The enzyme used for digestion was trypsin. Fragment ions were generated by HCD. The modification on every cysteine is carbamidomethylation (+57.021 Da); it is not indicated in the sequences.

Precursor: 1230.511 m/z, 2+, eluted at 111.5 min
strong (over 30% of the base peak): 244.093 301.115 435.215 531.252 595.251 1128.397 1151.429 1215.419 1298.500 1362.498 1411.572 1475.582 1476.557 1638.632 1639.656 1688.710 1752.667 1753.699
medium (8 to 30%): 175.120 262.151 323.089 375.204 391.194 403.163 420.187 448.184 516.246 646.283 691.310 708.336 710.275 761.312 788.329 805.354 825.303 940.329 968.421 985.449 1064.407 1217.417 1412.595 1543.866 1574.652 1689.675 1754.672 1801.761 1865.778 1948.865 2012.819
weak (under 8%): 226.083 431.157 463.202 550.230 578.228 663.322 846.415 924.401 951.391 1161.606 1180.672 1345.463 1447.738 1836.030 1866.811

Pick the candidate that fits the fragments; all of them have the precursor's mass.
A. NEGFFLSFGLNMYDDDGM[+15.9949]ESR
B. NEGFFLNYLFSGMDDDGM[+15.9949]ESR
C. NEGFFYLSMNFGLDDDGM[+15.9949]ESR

NEGFFLNYLFSGMDDDGM[+15.9949]ESR, candidate B. Ion matches (b and y): 14 for A, 20 for B and 12 for C.

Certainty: 0.99
Peak annotations:
mz,ion
175.12,y1
226.08,b2-H2O
244.09,b2
262.15,y2
301.12,b3
375.20,internal FLN
391.19,y3
420.19,a4
431.16,b4-NH3
448.18,b4
531.25,y5-CH4SO
578.23,b5-NH3
595.25,b5
646.28,y6-CH4SO
691.31,b6-NH3
708.34,b6
710.28,y6
805.35,b7-NH3
825.30,y7
940.33,y8
968.42,b8-NH3
985.45,b8
1128.40,y10
1151.43,y11-CH4SO
1215.42,y11
1298.50,y12-CH4SO
1345.46,y12-NH3
1362.50,y12
1411.57,y13-CH4SO
1475.58,y13
1574.65,y14-CH4SO
1638.63,y14
1752.67,y15
1801.76,y16-CH4SO
1865.78,b16
2012.82,y17